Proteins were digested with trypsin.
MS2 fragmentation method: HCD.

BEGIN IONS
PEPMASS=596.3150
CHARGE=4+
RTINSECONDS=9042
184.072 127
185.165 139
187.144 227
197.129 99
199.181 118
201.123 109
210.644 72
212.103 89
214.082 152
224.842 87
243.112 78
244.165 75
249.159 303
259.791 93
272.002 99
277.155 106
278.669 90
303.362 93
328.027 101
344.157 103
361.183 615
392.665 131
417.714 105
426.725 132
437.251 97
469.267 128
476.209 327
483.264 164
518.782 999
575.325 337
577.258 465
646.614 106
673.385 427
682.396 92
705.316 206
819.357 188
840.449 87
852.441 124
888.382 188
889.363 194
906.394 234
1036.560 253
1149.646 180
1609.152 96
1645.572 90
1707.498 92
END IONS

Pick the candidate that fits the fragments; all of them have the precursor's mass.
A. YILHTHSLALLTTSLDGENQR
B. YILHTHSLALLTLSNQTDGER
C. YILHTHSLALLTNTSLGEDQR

Candidate B. b and y ions matched to peaks: 9 for A, 15 for B and 9 for C.

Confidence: confident
What each peak is: 201.123: SL internal, 249.159: a2, 277.155: b2, 344.157: y3-NH3, 361.183: y3, 417.714: b7-H2O^2, 426.725: b7^2, 476.209: y4, 483.264: b8^2, 518.782: b9^2, 575.325: b10^2, 577.258: y5, 673.385: b12-H2O^2, 682.396: b12^2, 705.316: y6, 819.357: y7, 852.441: b7, 888.382: y8-H2O, 889.363: y8-NH3, 906.394: y8, 1036.560: b9, 1149.646: b10